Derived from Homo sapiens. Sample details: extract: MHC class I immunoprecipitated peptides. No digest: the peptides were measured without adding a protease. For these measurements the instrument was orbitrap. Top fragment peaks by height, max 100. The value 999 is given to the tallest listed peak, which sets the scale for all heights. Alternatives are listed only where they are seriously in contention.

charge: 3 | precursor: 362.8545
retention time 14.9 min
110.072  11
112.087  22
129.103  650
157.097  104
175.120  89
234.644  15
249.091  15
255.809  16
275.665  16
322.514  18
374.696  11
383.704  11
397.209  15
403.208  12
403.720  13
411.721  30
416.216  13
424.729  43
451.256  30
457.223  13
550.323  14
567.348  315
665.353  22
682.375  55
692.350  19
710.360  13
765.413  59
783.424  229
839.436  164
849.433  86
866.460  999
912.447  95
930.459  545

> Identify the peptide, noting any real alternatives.
GVM(+15.99)TDVHRR
Est. probability: 99%

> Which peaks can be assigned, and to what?
110.072 is imm H; 112.087 is imm R-NH3; 129.103 is a2; 157.097 is b2; 175.120 is y1; 234.644 is y3++; 249.091 is internal M(+15.99)T; 275.665 is y4-NH3++; 383.704 is y6-NH3++; 451.256 is y3-NH3; 457.223 is y7-NH3++; 550.323 is y4-NH3; 567.348 is y4; 665.353 is y5-NH3; 682.375 is y5; 765.413 is y6-H2O; 783.424 is y6; 866.460 is y7-CH4SO; 930.459 is y7

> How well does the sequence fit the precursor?
Compared with the calculated m/z (362.8539), the error amounts to +1.5 ppm.

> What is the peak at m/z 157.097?
m/z 157.097 is identified as b2, representing the first 2 residues (GV), charge 1+.